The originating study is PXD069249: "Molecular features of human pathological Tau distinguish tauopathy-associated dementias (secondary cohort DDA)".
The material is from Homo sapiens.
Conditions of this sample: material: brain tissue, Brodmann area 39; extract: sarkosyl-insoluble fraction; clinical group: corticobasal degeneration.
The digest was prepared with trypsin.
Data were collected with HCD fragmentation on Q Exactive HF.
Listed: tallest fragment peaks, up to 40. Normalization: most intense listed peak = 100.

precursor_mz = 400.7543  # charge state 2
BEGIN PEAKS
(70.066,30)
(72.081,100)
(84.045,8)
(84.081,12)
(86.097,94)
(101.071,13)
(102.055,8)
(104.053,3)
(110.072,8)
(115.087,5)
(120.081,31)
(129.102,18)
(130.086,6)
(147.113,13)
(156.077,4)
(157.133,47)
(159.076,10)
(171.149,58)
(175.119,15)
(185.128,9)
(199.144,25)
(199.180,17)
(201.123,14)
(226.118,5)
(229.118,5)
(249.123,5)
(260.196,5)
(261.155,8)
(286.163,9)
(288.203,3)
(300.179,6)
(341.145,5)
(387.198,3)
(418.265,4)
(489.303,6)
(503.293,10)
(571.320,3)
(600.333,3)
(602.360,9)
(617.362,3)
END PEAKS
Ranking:
1. VVRDALK [moderate, 80%]
2. anything else [very low, 20%]
Measured neutral mass: 799.494 Da
Peak identities:
- imm. V, 72.081
- imm. K-NH3, 84.081
- imm. L/I, 86.097
- y1-H2O, 129.102
- y1-NH3, 130.086
- y1, 147.113
- int(AL-CO), 157.133
- a2, 171.149
- int(AL), 185.128
- b2, 199.144
- y2, 260.196
- y5, 602.360